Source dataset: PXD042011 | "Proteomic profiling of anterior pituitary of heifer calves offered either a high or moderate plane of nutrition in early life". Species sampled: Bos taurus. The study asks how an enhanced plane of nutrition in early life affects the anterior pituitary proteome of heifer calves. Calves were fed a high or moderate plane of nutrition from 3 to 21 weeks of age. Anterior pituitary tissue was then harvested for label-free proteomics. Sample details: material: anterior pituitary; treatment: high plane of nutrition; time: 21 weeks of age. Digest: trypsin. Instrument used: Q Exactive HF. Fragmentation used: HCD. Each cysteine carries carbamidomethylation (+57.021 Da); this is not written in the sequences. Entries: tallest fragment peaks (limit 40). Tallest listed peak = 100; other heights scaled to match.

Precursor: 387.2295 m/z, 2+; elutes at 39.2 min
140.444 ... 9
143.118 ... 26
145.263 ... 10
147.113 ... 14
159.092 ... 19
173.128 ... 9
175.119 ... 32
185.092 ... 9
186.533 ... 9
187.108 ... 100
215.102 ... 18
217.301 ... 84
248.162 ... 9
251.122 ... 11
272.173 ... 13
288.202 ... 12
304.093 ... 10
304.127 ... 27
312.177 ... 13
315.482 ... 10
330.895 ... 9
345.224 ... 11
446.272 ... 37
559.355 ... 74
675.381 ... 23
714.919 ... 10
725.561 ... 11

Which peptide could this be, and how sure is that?
DVLTGLR (strong, 95%); alternatively DVITGLR (very weak, 5%)
The sequence fits with Ile and with Leu.

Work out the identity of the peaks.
{"y1": 175.119, "a2": 187.108, "b2": 215.102, "y2": 288.202, "y3": 345.224, "y4": 446.272, "y5": 559.355}

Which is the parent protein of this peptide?
Complement component C6 (C6, Q29RU4), residues 764 to 770 (not unique: other genes encoding it, 1).

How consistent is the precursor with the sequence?
By calculation the m/z is 387.2294, which means an error of +0.2 ppm.